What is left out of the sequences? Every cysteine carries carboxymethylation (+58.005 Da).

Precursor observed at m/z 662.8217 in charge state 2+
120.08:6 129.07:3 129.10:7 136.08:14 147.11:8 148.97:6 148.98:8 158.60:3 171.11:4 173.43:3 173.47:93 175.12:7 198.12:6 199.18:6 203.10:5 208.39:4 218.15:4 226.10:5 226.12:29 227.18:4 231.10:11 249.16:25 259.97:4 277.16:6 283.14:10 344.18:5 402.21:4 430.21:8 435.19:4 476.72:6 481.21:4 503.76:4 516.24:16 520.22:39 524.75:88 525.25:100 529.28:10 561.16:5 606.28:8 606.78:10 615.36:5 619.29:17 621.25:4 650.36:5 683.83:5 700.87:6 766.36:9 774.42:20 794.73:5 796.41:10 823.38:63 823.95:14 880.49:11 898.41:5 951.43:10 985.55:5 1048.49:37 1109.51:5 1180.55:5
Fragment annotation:
120.08	F immonium
136.08	Y immonium
175.12	y1+
198.12	internal PQ-CO
226.12	internal PQ
249.16	a2+
277.16	b2+
283.14	internal PQG
430.21	internal PQGF
516.24	y9-NH3++
520.22	y4+
524.75	y9++
525.25	y9++ 13C
529.28	internal PQGFV
606.28	y10++
619.29	y5+
766.36	y6+
823.38	y7+
951.43	y8+
1048.49	y9+
Leading candidate: IYPQGFVPCSR - 99%
PTMs: only the fixed ones
Elemental formula: C60H89N15O17S
Calculated monoisotopic mass: 1323.6282 Da
Precursor mass error: +0.5 ppm
Measured neutral mass: 1323.629 Da
Residues whose order the peaks leave open: P8-S10

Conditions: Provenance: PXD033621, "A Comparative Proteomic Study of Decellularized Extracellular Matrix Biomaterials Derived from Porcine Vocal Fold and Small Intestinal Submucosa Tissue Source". Organism of origin: Sus scrofa. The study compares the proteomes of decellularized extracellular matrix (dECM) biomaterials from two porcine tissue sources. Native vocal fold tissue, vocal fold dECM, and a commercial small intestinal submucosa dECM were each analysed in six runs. Sample conditions: material: small intestinal submucosa; treatment: decellularized (commercial). Peptides were generated by digestion with trypsin. For these measurements the instrument was Orbitrap Fusion.